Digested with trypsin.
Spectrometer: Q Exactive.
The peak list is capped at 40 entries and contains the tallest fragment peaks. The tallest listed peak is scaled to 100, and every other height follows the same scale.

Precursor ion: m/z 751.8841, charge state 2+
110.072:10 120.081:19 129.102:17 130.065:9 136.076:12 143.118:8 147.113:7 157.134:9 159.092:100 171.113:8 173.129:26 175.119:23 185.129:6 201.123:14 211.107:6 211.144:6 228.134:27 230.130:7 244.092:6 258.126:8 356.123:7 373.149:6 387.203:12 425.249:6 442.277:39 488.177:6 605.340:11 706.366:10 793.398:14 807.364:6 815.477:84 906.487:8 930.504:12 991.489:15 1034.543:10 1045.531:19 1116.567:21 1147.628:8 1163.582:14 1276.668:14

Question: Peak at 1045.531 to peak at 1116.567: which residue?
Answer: The distance between the peaks is 71.036, which fits the residue mass of alanine (A), 71.037.

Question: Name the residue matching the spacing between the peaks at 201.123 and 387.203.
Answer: Gap 186.080: tryptophan (W), residue mass 186.079.

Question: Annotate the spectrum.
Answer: 175.119 -> y1; 442.277 -> y4; 605.340 -> y5; 815.477 -> y7; 930.504 -> y8; 1045.531 -> y9; 1116.567 -> y10; 201.123 -> b2; 387.203 -> b3; 425.249 -> y4-17; 173.129 -> a2; 143.118 -> internal VA-28; 171.113 -> internal VA; 211.144 -> internal PL; 230.130 -> internal WA-28; 258.126 -> internal WA; 373.149 -> internal WAD; 488.177 -> internal WADD; 136.076 -> immonium Y; 159.092 -> immonium W

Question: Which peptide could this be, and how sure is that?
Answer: SLWADDPLYPVAR - high